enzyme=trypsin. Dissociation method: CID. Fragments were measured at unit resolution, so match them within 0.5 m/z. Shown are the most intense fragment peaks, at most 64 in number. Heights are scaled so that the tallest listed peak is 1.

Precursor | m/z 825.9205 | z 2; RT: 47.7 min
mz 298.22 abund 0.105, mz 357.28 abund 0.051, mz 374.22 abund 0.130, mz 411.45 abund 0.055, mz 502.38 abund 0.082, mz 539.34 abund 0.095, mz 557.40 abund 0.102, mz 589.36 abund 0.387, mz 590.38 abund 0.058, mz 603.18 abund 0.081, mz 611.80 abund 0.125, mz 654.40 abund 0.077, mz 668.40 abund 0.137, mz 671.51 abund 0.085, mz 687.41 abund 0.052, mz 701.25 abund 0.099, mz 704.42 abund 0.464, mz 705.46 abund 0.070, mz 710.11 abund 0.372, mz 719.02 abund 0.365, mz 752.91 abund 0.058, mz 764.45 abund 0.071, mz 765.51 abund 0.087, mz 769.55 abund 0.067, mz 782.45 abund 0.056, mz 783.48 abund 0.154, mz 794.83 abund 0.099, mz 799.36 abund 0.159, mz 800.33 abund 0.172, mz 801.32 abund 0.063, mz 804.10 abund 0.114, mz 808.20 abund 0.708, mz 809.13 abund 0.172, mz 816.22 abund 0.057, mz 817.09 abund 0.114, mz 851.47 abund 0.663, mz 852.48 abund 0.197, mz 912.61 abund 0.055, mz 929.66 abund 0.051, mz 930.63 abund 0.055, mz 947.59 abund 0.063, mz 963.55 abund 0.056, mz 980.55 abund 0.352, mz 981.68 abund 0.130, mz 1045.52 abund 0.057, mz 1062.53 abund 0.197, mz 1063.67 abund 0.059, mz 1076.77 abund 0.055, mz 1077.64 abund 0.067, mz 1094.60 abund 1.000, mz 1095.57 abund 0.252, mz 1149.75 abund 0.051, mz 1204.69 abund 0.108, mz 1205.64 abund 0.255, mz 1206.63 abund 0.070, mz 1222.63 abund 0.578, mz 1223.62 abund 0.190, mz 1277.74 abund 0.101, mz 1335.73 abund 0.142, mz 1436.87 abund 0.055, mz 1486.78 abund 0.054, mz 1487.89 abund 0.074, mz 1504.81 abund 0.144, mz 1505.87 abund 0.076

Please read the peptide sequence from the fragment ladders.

Precursor m/z = 825.9205, charge = 2+, neutral mass = 1649.826 Da.

The y ions, taken from the C-terminus, build up from water plus a proton (19.018):
y 374.22: +355.20 = unidentified residues
y 502.38: +128.16 = K/Q
y 589.36: +86.98 = S
y 704.42: +115.06 = D
y 851.47: +147.05 = F
y 980.55: +129.08 = E
y 1094.60: +114.05 = N
y 1222.63: +128.03 = K/Q
y 1335.73: +113.10 = L/I
y 1436.87: +101.14 = T
From the end of the y ladder to the whole peptide (MH+): 213.96 = a gap consistent with D + V, or L/I + T

Take a proton (1.007) as the start and read the b series from the N-terminus:
b 557.40: +556.39 = unidentified residues
b 671.51: +114.11 = N
b 800.33: +128.82 = E
b 947.59: +147.26 = F
b 1062.53: +114.94 = D
b 1149.75: +87.22 = S
b 1277.74: +127.99 = K/Q
b 1504.81: +227.07 = a gap consistent with A + R, or K/Q + V, or L/I + N
From the last b ion to the whole peptide (MH+ - H2O): 128.01 = K/Q

These steps get as far as <213.96>TL(K/Q)NEFDS(K/Q)<227.07>(K/Q), leaving the gaps open. L is written for L/I.

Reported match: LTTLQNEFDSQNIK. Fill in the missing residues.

213.96 Da is LT, whose residues add up to 214.132.
227.07 Da is NI, whose residues add up to 227.127.
The peptide's calculated mass is 1649.826 Da.

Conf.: near certain, 99%
Annotated peaks: b3-H2O+ at 298.22; y3-NH3+ at 357.28; y3+ at 374.22; b4-H2O+ at 411.45; y4+ at 502.38; b5-H2O+ at 539.34; b5+ at 557.40; y5+ at 589.36; y5+ iso1 at 590.38; y10++ at 611.80; b6-NH3+ at 654.40; y11++ at 668.40; b6+ at 671.51; y6-NH3+ at 687.41; y6+ at 704.42; y6+ iso1 at 705.46; y12-H2O++ at 710.11; y12++ at 719.02; y13++ at 769.55; b7-H2O+ at 782.45; b7-NH3+ at 783.48; b7+ at 800.33; b7+ iso1 at 801.32; precursor-H2O++ at 817.09; y7+ at 851.47; y7+ iso1 at 852.48; b8-H2O+ at 929.66; b8-NH3+ at 930.63; b8+ at 947.59; y8-NH3+ at 963.55; y8+ at 980.55; y8+ iso1 at 981.68; b9-NH3+ at 1045.52; b9+ at 1062.53; b9+ iso1 at 1063.67; y9-NH3+ at 1077.64; y9+ at 1094.60; y9+ iso1 at 1095.57; b10+ at 1149.75; y10-H2O+ at 1204.69; y10-NH3+ at 1205.64; y10-NH3+ iso1 at 1206.63; y10+ at 1222.63; y10+ iso1 at 1223.62; b11+ at 1277.74; y11+ at 1335.73; y12+ at 1436.87; b13-H2O+ at 1486.78; b13-NH3+ at 1487.89; b13+ at 1504.81; b13+ iso1 at 1505.87